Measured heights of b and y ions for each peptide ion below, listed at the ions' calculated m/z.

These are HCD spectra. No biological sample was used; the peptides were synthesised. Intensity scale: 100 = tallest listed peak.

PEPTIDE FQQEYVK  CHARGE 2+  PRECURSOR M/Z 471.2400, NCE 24
147.113 [50%] y1+
276.134 [54%] b2+
538.287 [17%] y4+
666.346 [100%] y5+
794.404 [21%] y6+

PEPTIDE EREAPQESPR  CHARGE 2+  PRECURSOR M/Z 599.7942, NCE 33
175.119 [23%] y1+
272.172 [14%] y2+
359.204 [51%] y3+
535.273 [100%] y9++
713.358 [36%] y6+
840.385 [48%] b7+
913.437 [28%] y8+
927.417 [23%] b8+

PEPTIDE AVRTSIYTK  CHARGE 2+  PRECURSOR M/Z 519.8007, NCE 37
147.113 [58%] y1+
171.113 [5%] b2+
248.160 [52%] y2+
258.150 [3%] b5++
314.692 [1%] b6++
327.214 [9%] b3+
396.224 [1%] b7++
411.224 [14%] y3+
428.262 [2%] b4+
446.748 [3%] b8++
515.294 [31%] b5+
524.308 [1%] y4+
611.340 [4%] y5+
628.378 [100%] b6+
712.388 [5%] y6+
791.441 [64%] b7+
868.489 [2%] y7+
892.489 [13%] b8+

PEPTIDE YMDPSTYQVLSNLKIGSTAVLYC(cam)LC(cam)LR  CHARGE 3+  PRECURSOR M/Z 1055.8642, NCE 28
175.119 [58%] y1+
295.111 [43%] b2+
410.138 [91%] b3+
448.234 [21%] y3+
499.252 [10%] y7++
561.318 [30%] y4+
721.348 [51%] y5+
827.444 [19%] y14++
884.412 [95%] y6+
941.008 [12%] y16++
984.524 [14%] y17++
997.496 [87%] y7+
1041.066 [32%] y18++
1090.600 [32%] y19++
1096.564 [56%] y8+
1154.629 [28%] y20++
1167.601 [31%] y9+
1236.161 [25%] y21++
1268.649 [34%] y10+
1286.685 [15%] y22++
1355.681 [24%] y11+
1359.680 [44%] b24++
1412.703 [100%] y12+
1436.241 [32%] y25++
1525.786 [46%] y13+

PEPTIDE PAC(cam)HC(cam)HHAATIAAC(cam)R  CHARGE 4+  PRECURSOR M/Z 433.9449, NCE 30
168.078 [1%] y2++
169.097 [3%] b2+
175.119 [10%] y1+
203.597 [3%] y3++
233.597 [1%] b4++
239.116 [5%] y4++
295.658 [1%] y5++
300.783 [3%] b7+++
324.462 [9%] b8+++
329.128 [4%] b3+
335.150 [23%] y2+
348.141 [8%] b9+++
381.824 [4%] b10+++
406.187 [69%] y3+
450.671 [31%] b7++
466.187 [3%] b4+
477.224 [100%] y4+
486.190 [37%] b8++
521.708 [39%] b9++
572.232 [30%] b10++
590.308 [10%] y5+
626.217 [2%] b5+
628.774 [4%] b11++
664.293 [2%] b12++
691.356 [4%] y6+
762.393 [1%] y7+
763.276 [7%] b6+
900.335 [2%] b7+

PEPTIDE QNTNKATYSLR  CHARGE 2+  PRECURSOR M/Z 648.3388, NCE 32
175.119 [9%] y1+
243.109 [6%] b2+
288.203 [2%] y2+
344.156 [2%] b3+
375.235 [7%] y3+
419.743 [3%] y7++
458.199 [1%] b4+
476.764 [2%] y8++
527.288 [4%] y9++
538.298 [10%] y4+
584.309 [6%] y10++
586.294 [1%] b5+
639.346 [100%] y5+
657.331 [1%] b6+
710.383 [46%] y6+
838.478 [13%] y7+
921.442 [1%] b8+
952.521 [11%] y8+
1053.569 [14%] y9+
1121.559 [1%] b10+
1167.612 [1%] y10+

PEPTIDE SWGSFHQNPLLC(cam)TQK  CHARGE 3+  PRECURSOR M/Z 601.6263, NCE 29
147.113 [4%] y1+
274.119 [28%] b2+
275.171 [2%] y2+
331.140 [1%] b3+
376.219 [6%] y3+
430.239 [5%] y7++
472.704 [2%] b8++
521.230 [4%] b9++
536.250 [14%] y4+
577.773 [2%] b10++
619.819 [12%] y10++
649.334 [23%] y5+
693.353 [4%] y11++
736.869 [6%] y12++
762.418 [4%] y6+
765.380 [100%] y13++
830.358 [1%] b7+
858.420 [3%] y14++
859.471 [20%] y7+
944.401 [7%] b8+
973.514 [9%] y8+
1101.572 [5%] y9+
1154.538 [2%] b10+
1238.631 [1%] y10+